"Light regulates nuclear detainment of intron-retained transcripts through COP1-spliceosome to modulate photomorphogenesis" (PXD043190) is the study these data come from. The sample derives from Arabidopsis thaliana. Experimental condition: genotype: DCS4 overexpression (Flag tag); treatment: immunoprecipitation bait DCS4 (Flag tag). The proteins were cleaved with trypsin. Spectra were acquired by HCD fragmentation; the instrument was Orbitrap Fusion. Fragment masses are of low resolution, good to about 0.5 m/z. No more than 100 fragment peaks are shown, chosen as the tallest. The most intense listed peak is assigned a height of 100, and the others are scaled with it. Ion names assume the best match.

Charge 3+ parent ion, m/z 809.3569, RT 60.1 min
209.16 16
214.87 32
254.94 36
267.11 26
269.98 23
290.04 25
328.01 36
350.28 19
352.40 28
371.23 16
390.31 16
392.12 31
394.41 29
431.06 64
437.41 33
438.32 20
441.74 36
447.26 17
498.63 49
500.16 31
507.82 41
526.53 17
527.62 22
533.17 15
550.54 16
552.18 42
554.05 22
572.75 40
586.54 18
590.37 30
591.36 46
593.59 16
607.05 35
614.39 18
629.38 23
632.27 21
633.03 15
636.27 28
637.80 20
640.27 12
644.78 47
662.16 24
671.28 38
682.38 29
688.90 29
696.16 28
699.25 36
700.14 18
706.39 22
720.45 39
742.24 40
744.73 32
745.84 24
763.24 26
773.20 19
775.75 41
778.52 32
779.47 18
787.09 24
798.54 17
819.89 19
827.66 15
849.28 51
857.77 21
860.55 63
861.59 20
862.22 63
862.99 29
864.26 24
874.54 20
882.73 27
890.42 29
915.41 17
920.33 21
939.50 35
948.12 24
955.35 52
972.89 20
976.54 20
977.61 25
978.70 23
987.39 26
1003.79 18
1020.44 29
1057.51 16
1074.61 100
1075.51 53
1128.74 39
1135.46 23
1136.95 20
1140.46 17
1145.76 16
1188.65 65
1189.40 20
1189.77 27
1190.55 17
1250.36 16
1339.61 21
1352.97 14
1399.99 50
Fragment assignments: 290.04 (y(2)); 350.28 (y(5) 2+); 437.41 (y(3)); 552.18 (y(4)); 590.37 (b(5)); 696.16 (y(11) 2+); 699.25 (y(5)); 700.14 (y(5) isotope); 862.22 (y(6) or y(15) 2+); 864.26 (b(16) 2+); 890.42 (b(8)-H2O); 976.54 (y(17) 2+); 1074.61 (y(8)); 1075.51 (y(8) isotope); 1188.65 (y(9))
Candidate sequences:
* VVLYDNM[Oxidation]GAGTTNPDYFDFDR: near certain, 99%
Calculated monoisotopic mass: 2425.0532 Da
Error: -1.8 ppm
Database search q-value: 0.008
Observed mass: 2425.049 Da
Stretches of unproven order: V1-Y4, N6-G10, P14-Y16, D20-R21